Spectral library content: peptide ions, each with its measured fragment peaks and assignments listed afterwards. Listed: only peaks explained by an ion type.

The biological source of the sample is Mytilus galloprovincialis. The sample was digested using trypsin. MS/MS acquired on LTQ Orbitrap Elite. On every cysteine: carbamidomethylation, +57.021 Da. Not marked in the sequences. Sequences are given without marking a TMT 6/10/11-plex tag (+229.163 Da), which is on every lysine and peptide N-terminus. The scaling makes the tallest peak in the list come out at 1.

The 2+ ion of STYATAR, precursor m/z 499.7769
  112.086	0.11 imm. R-NH3
  136.076	0.45 imm. Y
  158.092	0.44 y1-NH3
  175.119	1.00 y1
  229.129	0.31 y2-NH3
  230.170	0.86 tag ion
  246.156	0.09 y2
  289.207	0.13 a1
  317.202	0.29 b1
  330.177	0.21 y3-NH3
  347.203	0.12 y3
  418.250	0.55 b2
  553.318	0.39 a3
  563.300	0.08 b3-H2O
  581.312	0.96 b3
  652.349	0.86 b4
  682.350	0.12 y6
  725.400	0.07 a5
  735.383	0.15 b5-H2O
  753.394	0.17 b5
  998.547	0.61 parent
P(correct): 99%

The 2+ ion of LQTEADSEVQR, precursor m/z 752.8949
  101.071	0.07 imm. Q
  158.093	0.07 y1-NH3
  175.119	0.30 y1
  230.170	1.00 tag ion
  286.151	0.13 y2-NH3
  315.260	0.12 a1
  343.254	0.13 b1
  402.247	0.07 y3
  471.313	0.07 b2
  618.321	0.28 y5
  701.400	0.13 b4
  804.383	0.13 y7
  887.467	0.18 b6
  974.497	0.12 b7
  1103.541	0.10 b8
P(correct): 99%

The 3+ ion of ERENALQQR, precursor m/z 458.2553
  101.071	0.22 imm. Q
  102.055	0.16 imm. E
  112.087	0.18 imm. R-NH3
  158.092	0.24 y1-NH3
  175.119	0.84 y1
  230.170	0.28 tag ion
  286.151	0.23 y2-NH3
  303.178	0.23 y2
  331.218	0.11 a1
  359.213	0.22 b1
  414.210	0.23 y3-NH3
  431.236	0.61 y3
  498.287	0.33 b2-NH3
  515.314	0.14 b2
  544.321	0.45 y4
  615.357	0.32 y5
  627.330	0.37 b3-NH3
  712.378	0.11 y6-NH3
  729.400	0.29 y6
  741.373	0.41 b4-NH3
  758.406	0.43 b4
  801.441	1.00 a5
  812.410	0.20 b5-NH3
  829.435	0.55 b5
  858.441	0.19 y7
  942.522	0.33 b6
  1014.546	0.13 y8
P(correct): 99%

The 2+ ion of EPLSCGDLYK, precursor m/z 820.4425
  136.075	0.07 imm. Y
  230.170	1.00 tag ion
  298.176	0.06 int PLS
  331.218	0.42 a1
  333.085	0.08 int CGD
  359.213	0.43 b1
  376.276	0.18 y1
  420.119	0.06 int SCGD
  456.265	0.12 b2
  539.339	0.15 y2
  541.356	0.05 a3
  569.351	0.07 b3
  628.386	0.03 a4
  630.253	0.08 int PLSCGD
  652.422	0.18 y3
  656.376	0.04 b4
  767.445	0.03 y4
  824.469	0.09 y5
  984.505	0.09 y6
  988.459	0.16 b7
  1053.514	0.03 y7-H2O
  1071.527	0.14 y7
  1184.613	0.04 y8
  1281.663	0.15 y9
P(correct): 99%

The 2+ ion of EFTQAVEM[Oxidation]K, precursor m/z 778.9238
  230.170	1.00 tag ion
  301.151	0.03 int TQA
  331.218	0.24 a1
  359.213	0.35 b1
  376.275	0.22 y1
  459.313	0.14 y2-CH4SO
  478.286	0.13 a2
  506.280	0.18 b2
  579.334	0.07 a3
  588.356	0.15 y3-CH4SO
  589.315	0.03 b3-H2O
  607.328	0.17 b3
  687.423	0.09 y4-CH4SO
  707.392	0.14 a4
  717.375	0.04 b4-H2O
  735.387	0.28 b4
  758.461	0.11 y5-CH4SO
  806.424	0.42 b5
  877.499	0.09 a6
  905.494	0.19 b6
  987.567	0.04 y7-CH4SO
  1006.542	0.05 a7
  1034.533	0.14 b7
P(correct): 99%